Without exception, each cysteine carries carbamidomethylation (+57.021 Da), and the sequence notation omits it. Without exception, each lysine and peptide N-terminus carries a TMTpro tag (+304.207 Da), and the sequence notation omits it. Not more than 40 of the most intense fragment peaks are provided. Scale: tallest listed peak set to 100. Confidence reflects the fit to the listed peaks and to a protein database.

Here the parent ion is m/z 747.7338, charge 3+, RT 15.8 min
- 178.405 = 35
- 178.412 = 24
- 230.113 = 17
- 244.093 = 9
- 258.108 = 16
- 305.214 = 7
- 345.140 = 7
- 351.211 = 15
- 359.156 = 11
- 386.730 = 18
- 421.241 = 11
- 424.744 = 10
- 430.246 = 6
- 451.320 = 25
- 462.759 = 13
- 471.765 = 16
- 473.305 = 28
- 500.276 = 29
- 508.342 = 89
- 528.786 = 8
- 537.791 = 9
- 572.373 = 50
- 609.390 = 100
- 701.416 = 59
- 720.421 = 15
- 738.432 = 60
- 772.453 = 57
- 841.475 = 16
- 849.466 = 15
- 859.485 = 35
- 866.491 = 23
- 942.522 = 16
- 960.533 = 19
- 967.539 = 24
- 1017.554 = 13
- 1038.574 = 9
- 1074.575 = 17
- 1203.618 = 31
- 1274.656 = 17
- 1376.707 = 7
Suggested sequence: PAVEASTGGEATQETGK 0.99
Chemical formula: C82[13C]14H159N21[15N]4O35
Error: +0.6 ppm
Matched intensity: 81%
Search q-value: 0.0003
Neutral mass: 2240.180 Da
Assignments:
- 178.405 = 35 (?)
- 178.412 = 24 (?)
- 230.113 = 17 (TQ internal)
- 244.093 = 9 (GGE internal)
- 258.108 = 16 (QE internal)
- 305.214 = 7 (intact tag)
- 345.140 = 7 (TGGE internal)
- 351.211 = 15 (?)
- 359.156 = 11 (TQE internal)
- 386.730 = 18 (?)
- 421.241 = 11 (?)
- 424.744 = 10 (y5-18(2+))
- 430.246 = 6 (?)
- 451.320 = 25 (y1)
- 462.759 = 13 (?)
- 471.765 = 16 (?)
- 473.305 = 28 (b2)
- 500.276 = 29 (?)
- 508.342 = 89 (y2)
- 528.786 = 8 (?)
- 537.791 = 9 (?)
- 572.373 = 50 (b3)
- 609.390 = 100 (y3)
- 701.416 = 59 (b4)
- 720.421 = 15 (y4-18)
- 738.432 = 60 (y4)
- 772.453 = 57 (b5)
- 841.475 = 16 (b6-18)
- 849.466 = 15 (y5-17)
- 859.485 = 35 (b6)
- 866.491 = 23 (y5)
- 942.522 = 16 (b7-18)
- 960.533 = 19 (b7)
- 967.539 = 24 (y6)
- 1017.554 = 13 (b8)
- 1038.574 = 9 (y7)
- 1074.575 = 17 (b9)
- 1203.618 = 31 (b10)
- 1274.656 = 17 (b11)
- 1376.707 = 7 (?)

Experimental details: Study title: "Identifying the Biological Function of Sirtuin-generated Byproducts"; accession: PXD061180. Species: Homo sapiens. Conditions of this sample: strain: HCT116; material: cell lysate; extract: soluble fraction after 48-58 °C heat gradient; multiplexed treatments: water control, O-acetyl-ADP-ribose, ADP-ribose, nicotinamide, NAD, AMP (1 mM each). Proteins were cut into peptides with trypsin. Instrument: Orbitrap Fusion Lumos; fragmentation: HCD.